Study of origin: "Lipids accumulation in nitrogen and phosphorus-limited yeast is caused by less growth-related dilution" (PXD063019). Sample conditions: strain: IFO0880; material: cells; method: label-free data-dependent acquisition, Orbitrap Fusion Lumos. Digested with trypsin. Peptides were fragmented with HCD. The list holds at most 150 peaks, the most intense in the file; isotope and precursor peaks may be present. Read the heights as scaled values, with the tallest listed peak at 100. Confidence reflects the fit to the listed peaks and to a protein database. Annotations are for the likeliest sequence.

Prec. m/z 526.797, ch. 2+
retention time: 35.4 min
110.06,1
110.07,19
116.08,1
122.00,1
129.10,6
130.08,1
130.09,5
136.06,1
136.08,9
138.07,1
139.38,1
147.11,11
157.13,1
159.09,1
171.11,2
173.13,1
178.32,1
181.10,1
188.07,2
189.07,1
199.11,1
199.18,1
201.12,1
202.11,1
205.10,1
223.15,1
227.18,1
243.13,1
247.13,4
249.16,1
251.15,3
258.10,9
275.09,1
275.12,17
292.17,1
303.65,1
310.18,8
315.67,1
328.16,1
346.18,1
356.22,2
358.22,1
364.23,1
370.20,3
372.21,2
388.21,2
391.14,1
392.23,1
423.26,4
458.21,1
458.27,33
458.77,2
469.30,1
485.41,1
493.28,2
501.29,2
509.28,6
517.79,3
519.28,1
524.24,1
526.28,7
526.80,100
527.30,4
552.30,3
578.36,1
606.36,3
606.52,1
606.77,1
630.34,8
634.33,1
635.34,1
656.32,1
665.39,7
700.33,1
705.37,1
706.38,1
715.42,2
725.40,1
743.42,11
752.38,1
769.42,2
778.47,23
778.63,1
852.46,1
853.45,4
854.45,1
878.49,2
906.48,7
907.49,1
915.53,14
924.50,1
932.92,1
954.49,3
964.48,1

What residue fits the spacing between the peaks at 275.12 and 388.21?
The residue matching the gap of 113.09 is leucine or isoleucine (L/I), residue mass 113.08.

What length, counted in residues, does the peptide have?
Its length is 8 residues.

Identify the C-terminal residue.
Lysine, i.e. K.

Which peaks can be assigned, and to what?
{"110.07": "imm H", "129.10": "y1-H2O", "130.09": "y1-NH3", "136.08": "imm Y", "147.11": "y1", "199.18": "internal LI-CO", "227.18": "internal LI", "243.13": "internal IE", "247.13": "a2", "251.15": "b4++", "275.12": "b2", "292.17": "y2-H2O", "310.18": "y2", "315.67": "b5++", "356.22": "internal LIE", "364.23": "internal HLI", "370.20": "b3-H2O", "372.21": "b6++", "388.21": "b3", "423.26": "y3", "458.27": "y7++", "458.77": "y7++ iso1", "469.30": "internal LIEL", "493.28": "internal HLIE", "501.29": "b4", "517.79": "precursor-H2O++", "519.28": "internal IELY", "526.80": "precursor++", "527.30": "precursor++ iso1", "552.30": "y4", "630.34": "b5", "665.39": "y5", "715.42": "a6", "743.42": "b6", "778.47": "y6", "878.49": "a7", "906.48": "b7", "907.49": "b7 iso1", "915.53": "y7"}

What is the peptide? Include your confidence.
HHLIELYK
Match confidence: 99%

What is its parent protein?
Transaldolase (FGENESH: predicted gene_12.96, A0A0K3CNM1, Rhodotorula toruloides), residues 1135 to 1142; it is shared, with other genes numbering 3.

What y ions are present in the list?
y1, y2, y3, y4, y5, y6 and y7.